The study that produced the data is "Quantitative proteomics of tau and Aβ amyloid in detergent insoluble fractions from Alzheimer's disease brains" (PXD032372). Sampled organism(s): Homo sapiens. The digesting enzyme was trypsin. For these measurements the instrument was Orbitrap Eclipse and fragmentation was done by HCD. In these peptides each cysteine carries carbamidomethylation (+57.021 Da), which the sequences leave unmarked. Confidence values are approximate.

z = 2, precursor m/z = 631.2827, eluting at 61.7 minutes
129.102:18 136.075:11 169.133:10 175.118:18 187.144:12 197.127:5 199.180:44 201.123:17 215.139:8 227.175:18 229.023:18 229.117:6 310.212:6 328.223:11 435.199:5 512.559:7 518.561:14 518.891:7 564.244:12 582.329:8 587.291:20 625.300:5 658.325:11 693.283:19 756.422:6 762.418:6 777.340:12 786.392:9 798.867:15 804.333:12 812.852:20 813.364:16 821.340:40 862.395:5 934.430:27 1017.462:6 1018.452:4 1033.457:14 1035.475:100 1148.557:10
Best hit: DLSCQAPWER
Confidence in the match: very high
Chemical formula: C53H80N16O18S
Residues whose order the peaks leave open: D1-L2, S3-C4, P7-E9
Fragment matches:
129.102 18 unknown
136.075 11 unknown
169.133 10 unknown
175.118 18 y1
187.144 12 unknown
197.127 5 unknown
199.180 44 unknown
201.123 17 a2
215.139 8 unknown
227.175 18 unknown
229.023 18 unknown
229.117 6 b2
310.212 6 unknown
328.223 11 unknown
435.199 5 unknown
512.559 7 unknown
518.561 14 unknown
518.891 7 unknown
564.244 12 unknown
582.329 8 unknown
587.291 20 y4
625.300 5 unknown
658.325 11 y5
693.283 19 unknown
756.422 6 unknown
762.418 6 unknown
777.340 12 unknown
786.392 9 y6
798.867 15 unknown
804.333 12 unknown
812.852 20 unknown
813.364 16 unknown
821.340 40 unknown
862.395 5 unknown
934.430 27 unknown
1017.462 6 unknown
1018.452 4 unknown
1033.457 14 y8
1035.475 100 unknown
1148.557 10 unknown
Probably co-isolated: IITLQEEMER, charge 2, m/z 631.33; its peaks: 227.175 (b2); 328.223 (b3); 435.199 (y3); 564.244 (y4); 693.283 (y5); 821.340 (y6); 934.430 (y7); 1035.475 (y8); 1148.557 (y9)